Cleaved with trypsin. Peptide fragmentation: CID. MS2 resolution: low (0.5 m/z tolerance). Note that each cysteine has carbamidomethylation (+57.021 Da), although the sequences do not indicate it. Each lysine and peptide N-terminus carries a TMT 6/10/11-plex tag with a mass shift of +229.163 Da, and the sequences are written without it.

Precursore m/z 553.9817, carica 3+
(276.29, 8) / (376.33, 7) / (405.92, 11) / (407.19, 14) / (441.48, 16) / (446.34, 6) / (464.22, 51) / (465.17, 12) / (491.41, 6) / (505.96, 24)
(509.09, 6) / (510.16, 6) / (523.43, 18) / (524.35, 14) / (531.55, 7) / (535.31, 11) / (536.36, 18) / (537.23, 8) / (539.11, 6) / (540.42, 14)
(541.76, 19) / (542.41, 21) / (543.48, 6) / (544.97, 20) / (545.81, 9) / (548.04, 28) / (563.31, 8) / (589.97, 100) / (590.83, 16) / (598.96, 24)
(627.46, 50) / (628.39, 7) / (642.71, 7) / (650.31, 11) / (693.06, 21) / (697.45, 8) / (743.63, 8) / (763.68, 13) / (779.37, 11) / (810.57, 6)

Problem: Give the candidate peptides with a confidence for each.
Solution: LPLSGLAESVGMTR
Confidence: very strong

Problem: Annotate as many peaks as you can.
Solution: 276.29 [y2], 407.19 [y3], 464.22 [y4], 563.31 [y5], 650.31 [y6], 779.37 [y7], 697.45 [b5], 810.57 [b6], 405.92 [b6++], 441.48 [b7++], 505.96 [b8++], 598.96 [b10++], 627.46 [b11++], 693.06 [b12++], 743.63 [b13++], 535.31 [b3-H2O], 540.42 [b9-H2O++], 589.97 [b10-H2O++], 548.04 [parent-H2O+++], 465.17 [y4 M+1]

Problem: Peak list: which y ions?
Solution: y2, y3, y4, y5, y6 and y7.

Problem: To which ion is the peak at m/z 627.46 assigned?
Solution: What appears at m/z 627.46 is b11++, namely the first 11 residues (LPLSGLAESVG), charge 2+.

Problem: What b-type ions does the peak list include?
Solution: b5, b6, b7, b8, b10, b11, b12 and b13.